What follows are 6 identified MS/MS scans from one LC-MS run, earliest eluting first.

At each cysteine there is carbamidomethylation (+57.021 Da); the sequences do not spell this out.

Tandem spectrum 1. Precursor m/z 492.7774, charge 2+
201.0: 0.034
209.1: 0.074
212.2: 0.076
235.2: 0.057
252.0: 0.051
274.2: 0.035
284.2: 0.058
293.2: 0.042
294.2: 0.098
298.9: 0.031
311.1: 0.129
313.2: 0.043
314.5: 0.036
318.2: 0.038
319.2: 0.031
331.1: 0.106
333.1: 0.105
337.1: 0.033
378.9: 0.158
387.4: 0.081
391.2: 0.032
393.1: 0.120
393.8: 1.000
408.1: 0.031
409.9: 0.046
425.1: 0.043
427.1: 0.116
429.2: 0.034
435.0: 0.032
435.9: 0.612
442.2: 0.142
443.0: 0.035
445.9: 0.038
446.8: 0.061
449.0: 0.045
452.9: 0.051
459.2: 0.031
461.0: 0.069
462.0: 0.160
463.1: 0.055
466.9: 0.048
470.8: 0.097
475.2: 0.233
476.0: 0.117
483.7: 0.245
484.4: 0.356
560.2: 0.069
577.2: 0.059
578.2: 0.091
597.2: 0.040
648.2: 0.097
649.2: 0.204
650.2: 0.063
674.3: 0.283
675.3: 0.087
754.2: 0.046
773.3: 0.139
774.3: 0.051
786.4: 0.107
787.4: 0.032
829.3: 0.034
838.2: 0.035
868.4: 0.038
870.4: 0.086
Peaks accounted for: 435.9 y8^2, 674.3 y6, 483.7 p-H2O^2, 773.3 y7, 311.1 b3, 333.1 y3, 294.2 b3-NH3, 675.3 y6+i, 870.4 y8, 387.4 y7^2, 560.2 y5, 774.3 y7+i, 425.1 b4, 293.2 b3-H2O, 408.1 b4-NH3
Leading candidate: NPVNVKGEK, very strong, 99%
Modified residues: none | Calculated mass: 983.5400 Da | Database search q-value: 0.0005 | Protein's organism: Bacillus subtilis

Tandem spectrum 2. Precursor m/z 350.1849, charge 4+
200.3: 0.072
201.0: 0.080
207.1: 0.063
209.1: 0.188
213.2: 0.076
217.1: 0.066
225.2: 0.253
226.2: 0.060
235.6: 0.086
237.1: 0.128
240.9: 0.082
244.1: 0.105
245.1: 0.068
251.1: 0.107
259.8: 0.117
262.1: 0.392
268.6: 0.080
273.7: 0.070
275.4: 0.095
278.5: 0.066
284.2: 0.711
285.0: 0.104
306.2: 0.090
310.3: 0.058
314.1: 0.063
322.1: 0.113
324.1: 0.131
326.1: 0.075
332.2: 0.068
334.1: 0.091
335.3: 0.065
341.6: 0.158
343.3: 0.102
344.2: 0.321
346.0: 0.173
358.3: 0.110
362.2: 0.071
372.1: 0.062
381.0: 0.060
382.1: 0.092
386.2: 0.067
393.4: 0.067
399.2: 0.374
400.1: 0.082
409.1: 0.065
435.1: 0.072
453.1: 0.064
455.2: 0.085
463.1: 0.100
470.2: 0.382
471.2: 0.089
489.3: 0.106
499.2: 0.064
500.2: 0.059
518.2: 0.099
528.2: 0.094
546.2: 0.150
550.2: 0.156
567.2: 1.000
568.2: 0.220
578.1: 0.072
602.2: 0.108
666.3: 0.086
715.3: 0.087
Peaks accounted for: 567.2 y5, 284.2 y5^2, 262.1 y2, 470.2 y4, 399.2 y3, 568.2 y5+i, 244.1 y2-H2O, 343.3 a3 or y9^3, 334.1 y6^2 or b9^3, 471.2 y4+i, 666.3 y6, 400.1 y3+i
Leading candidate: WALHSHVPAHSR, very strong, 99%
Modified residues: none | Calculated mass: 1396.7113 Da | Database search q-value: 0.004 | Protein's organism: Bacillus subtilis

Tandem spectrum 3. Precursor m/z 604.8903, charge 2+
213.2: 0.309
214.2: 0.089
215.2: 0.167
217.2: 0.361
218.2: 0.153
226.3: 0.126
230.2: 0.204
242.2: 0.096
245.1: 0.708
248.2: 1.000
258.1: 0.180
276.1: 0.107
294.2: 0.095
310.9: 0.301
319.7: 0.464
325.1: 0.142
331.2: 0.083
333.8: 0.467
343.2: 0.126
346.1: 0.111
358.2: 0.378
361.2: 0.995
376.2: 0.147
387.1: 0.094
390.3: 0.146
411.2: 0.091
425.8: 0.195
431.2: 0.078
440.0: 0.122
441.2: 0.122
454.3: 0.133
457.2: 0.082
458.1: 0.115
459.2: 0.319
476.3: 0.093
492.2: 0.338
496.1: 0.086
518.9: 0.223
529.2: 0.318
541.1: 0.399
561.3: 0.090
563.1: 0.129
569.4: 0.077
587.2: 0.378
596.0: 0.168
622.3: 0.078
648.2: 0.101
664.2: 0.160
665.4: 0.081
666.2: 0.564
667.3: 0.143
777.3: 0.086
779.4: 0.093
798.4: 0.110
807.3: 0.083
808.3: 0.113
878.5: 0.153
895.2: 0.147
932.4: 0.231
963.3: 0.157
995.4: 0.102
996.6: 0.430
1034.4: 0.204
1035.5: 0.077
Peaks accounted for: 541.1 y11^2, 596.0 p-H2O^2, 878.5 b9, 798.4 y8, 779.4 b8, 411.2 b4, 331.2 y3
Leading candidate: KGPKPTVAVLAK, strong, 90%
Modified residues: none | Calculated mass: 1207.7652 Da | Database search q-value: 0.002 | Protein's organism: Bacillus subtilis

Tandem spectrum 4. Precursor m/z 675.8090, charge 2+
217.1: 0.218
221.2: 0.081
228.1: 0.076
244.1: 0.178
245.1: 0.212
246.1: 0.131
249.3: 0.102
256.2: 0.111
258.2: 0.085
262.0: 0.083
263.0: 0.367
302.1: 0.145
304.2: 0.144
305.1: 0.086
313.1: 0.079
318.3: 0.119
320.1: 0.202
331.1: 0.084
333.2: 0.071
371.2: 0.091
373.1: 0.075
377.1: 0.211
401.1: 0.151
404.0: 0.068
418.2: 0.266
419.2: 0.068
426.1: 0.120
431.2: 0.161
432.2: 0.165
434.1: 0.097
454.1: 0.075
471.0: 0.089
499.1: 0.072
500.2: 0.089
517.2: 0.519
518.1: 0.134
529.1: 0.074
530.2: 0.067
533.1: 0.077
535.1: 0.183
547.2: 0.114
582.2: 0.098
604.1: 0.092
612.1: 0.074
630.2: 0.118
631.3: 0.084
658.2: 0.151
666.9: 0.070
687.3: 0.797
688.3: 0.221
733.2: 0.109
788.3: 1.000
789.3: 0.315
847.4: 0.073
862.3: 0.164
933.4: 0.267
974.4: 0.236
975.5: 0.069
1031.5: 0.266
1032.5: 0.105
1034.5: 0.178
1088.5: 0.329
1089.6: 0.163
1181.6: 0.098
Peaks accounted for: 788.3 y7, 687.3 y6, 517.2 y4, 263.0 b2, 1088.5 y10, 789.3 y7+i, 933.4 b9, 1031.5 y9, 418.2 y3, 974.4 y8, 688.3 y6+i, 245.1 b2-H2O, 377.1 b4, 320.1 b3, 535.1 a5, 1089.6 y10+i, 401.1 y3-NH3, 302.1 b3-H2O, 304.2 y2, 518.1 y4+i, 1032.5 y9+i, 500.2 y4-NH3, 499.1 y4-H2O, 666.9 p-H2O^2, 975.5 y8+i, 419.2 y3+i
Leading candidate: M(+15.99)DGGWTGIVNER, very strong, 99%
Modified residues: oxidation on M1 | Calculated mass: 1349.6034 Da | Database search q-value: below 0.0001 | Protein's organism: Bacillus subtilis

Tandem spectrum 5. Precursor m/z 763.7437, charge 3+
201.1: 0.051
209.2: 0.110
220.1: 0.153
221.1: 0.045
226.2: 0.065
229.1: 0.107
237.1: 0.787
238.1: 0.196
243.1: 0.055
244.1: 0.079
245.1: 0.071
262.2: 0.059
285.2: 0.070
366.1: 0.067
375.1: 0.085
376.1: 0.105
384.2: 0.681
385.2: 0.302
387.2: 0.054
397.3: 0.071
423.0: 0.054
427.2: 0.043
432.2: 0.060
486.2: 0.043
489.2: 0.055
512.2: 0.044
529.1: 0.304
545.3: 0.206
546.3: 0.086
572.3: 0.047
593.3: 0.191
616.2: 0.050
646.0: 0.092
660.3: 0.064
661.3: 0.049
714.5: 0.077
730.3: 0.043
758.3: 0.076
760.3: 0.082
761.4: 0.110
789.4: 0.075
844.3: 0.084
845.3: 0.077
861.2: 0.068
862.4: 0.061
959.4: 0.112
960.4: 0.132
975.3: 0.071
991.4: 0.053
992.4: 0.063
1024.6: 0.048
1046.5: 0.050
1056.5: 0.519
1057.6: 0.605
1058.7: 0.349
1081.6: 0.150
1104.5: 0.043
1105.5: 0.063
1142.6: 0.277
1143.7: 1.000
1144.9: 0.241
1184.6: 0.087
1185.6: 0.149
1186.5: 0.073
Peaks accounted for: 1057.6 b19^2, 1056.5 y10, 529.1 y10^2, 545.3 y5, 593.3 y11^2, 959.4 y9, 1184.6 y11, 546.3 y5+i, 844.3 b7, 244.1 y2-H2O, 789.4 y7, 226.2 b2-NH3, 660.3 y6, 432.2 y4, 262.2 y2, 243.1 b2, 991.4 b8, 616.2 b5, 1104.5 b9, 730.3 b6, 486.2 b4-NH3
Leading candidate: KNEMINNFIKPGLEDLAVSR picked at isotope +1, strong, 90%
Modified residues: none | Calculated mass: 2287.1995 Da

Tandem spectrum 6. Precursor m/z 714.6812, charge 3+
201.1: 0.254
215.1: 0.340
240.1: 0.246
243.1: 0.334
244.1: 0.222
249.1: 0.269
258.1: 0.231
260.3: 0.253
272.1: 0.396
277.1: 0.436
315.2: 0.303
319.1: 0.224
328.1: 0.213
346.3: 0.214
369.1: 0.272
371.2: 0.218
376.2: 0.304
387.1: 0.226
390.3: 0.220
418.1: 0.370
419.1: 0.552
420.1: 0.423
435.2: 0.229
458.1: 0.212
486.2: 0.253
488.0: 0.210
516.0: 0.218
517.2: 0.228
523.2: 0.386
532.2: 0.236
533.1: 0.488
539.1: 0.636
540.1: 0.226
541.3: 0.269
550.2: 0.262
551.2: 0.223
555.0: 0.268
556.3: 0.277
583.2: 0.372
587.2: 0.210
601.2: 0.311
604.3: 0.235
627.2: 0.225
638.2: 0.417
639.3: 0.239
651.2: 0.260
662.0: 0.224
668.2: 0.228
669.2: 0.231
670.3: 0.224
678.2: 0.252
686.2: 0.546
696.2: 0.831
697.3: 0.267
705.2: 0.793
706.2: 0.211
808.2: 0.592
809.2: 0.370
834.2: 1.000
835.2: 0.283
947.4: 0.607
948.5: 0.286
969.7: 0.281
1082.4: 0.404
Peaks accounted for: 834.2 y7, 696.2 b6, 705.2 y6, 947.4 y8, 1082.4 b9, 948.5 y8+i, 835.2 y7+i, 697.3 b6+i, 260.3 y2, 678.2 b6-H2O, 604.3 y5, 668.2 a6, 517.2 y4, 706.2 y6+i
Leading candidate: AAYDQFEQELLETSQELK, strong, 90%
Modified residues: none | Calculated mass: 2141.0164 Da | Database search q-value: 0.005 | Protein's organism: Bacillus subtilis

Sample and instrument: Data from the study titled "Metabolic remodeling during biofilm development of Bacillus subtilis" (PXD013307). This sample is of Bacillus subtilis subsp. subtilis NCIB 3610 = ATCC 6051 = DSM 10 origin. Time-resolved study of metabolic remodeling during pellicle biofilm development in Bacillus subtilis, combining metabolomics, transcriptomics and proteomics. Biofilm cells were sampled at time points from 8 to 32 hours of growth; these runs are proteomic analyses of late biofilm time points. The sample: strain: NCIB 3610; material: pellicle biofilm cells; time: 32 h. The protease here was trypsin. Note that fragmentation was by HCD. Fragment masses are of low resolution, good to about 0.5 m/z.